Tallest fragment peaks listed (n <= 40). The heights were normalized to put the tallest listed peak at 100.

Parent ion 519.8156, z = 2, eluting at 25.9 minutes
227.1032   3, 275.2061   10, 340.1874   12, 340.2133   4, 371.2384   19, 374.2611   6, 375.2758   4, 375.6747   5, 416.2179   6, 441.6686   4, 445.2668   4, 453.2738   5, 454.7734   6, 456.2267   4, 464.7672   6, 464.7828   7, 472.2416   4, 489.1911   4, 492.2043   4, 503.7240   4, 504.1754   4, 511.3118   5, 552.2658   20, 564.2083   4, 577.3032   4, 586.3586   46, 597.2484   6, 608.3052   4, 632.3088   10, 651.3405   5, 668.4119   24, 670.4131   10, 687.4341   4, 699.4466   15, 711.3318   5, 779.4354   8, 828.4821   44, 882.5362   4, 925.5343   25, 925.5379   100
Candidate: LPELPDVKK
Confidence: 0.99
Alternatives: none found
Modifications: none; Chemical formula: C48H83N11O14; Monoisotopic mass: 1037.6121 Da; Bond coverage: 5 of 8; Neutral mass: 1037.617 Da; Order not fixed by the main ion series: P5-V7
Peak labels: y5 at 586.36, y7 at 828.48, y8 at 925.53, internal PELPD at 552.27, y6 at 699.45, b3 at 340.19, y2 at 275.21, b4 at 453.27, internal PELPDV at 651.34

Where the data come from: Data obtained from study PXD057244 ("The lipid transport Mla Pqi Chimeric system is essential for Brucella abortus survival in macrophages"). Source species: Brucella abortus. Sample conditions: material: cell lysate; extract: Strep-tag affinity pull-down of MpcA (MagStrep XT beads). Protein digestion was performed with trypsin. Which instrument? timsTOF Pro.